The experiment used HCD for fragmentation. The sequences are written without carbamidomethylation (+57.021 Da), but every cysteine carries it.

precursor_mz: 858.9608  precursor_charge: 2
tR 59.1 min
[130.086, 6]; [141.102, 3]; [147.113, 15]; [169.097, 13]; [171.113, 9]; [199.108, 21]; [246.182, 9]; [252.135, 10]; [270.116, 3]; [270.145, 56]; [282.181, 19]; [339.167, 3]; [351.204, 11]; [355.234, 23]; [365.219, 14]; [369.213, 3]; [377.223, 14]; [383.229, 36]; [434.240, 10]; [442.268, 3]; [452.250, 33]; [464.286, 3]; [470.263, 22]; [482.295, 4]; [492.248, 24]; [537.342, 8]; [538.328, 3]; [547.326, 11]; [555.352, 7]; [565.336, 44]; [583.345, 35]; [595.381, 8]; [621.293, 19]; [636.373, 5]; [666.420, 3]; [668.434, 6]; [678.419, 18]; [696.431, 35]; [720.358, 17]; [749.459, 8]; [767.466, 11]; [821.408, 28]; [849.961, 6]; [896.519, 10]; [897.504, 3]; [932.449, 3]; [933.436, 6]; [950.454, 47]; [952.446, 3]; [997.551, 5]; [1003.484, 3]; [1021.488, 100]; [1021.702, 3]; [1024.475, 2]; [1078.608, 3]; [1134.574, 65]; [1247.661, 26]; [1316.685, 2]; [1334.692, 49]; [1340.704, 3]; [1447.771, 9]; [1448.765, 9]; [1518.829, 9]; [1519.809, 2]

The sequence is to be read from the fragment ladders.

The uncharged mass of the precursor at m/z 858.9608 (2+) is 1715.907 Da.

Beginning at water plus a proton (19.018), read the y ions from the C-terminus:
y1 147.113: +128.095 = K
y2 246.182: +99.069 = V
y3 377.223: +131.041 = M
y4 492.248: +115.025 = D
y5 621.293: +129.045 = E
y6 720.358: +99.065 = V
y7 821.408: +101.050 = T
y8 950.454: +129.046 = E
y9 1021.488: +71.034 = A
y10 1134.574: +113.086 = L/I
y11 1247.661: +113.087 = L/I
y12 1334.692: +87.031 = S
y13 1447.771: +113.079 = L/I
Step from the last y ion to MH+: 269.14 = a gap that this step does not resolve

The b-ion series, read from the N-terminus, with a start of 1.007 (one proton):
b2 199.108: +198.101 = maybe P + T; order not shown
b3 270.145: +71.037 = A
b4 383.229: +113.084 = L/I
b5 470.263: +87.034 = S
b6 583.345: +113.082 = L/I
b7 696.431: +113.086 = L/I
b8 767.466: +71.035 = A
b9 896.519: +129.053 = E
b10 997.551: +101.032 = T
b? 1340.704: +343.153 = a gap that this step does not resolve
Step from the last b ion to MH+ less water: 358.20 = a gap that this step does not resolve

Putting the steps together: <gap 198.101>ALSLLAETVEDMVK. This is not a full sequence. Mass does not tell L from I, so L stands for either.

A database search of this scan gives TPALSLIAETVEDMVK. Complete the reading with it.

TP weighs 198.100, for the gap of 198.101.
The peptide's calculated mass is 1715.902 Da.

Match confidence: 99%
Assigned peaks:
y9 1021.488
y10 1134.574
b3 270.145
y12 1334.692
y8 950.454
b6-H2O 565.336
b4 383.229
b7 696.431
b6 583.345
b5-H2O 452.250
y7 821.408
y11 1247.661
y4 492.248
a4 355.234
b5 470.263
b2 199.108
y5 621.293
int(PAL) 282.181
b7-H2O 678.419
y6 720.358
y1 147.113
y3 377.223
b4-H2O 365.219
int(PA) 169.097
b8 767.466
b9 896.519
b3-H2O 252.135
y13 M+1 1448.765
a2 171.113
y2 246.182
y13 1447.771
int(PALSLI) 595.381
b8-H2O 749.459
a6 555.352
y1-NH3 130.086
a7 668.434
precursor-H2O²⁺ 849.961
b10 997.551
y9-H2O 1003.484
b13 1340.704
y8-H2O 932.449
int(PA-CO) 141.102
int(PALS) 369.213
b11-H2O 1078.608
a5 442.268
y12-H2O 1316.685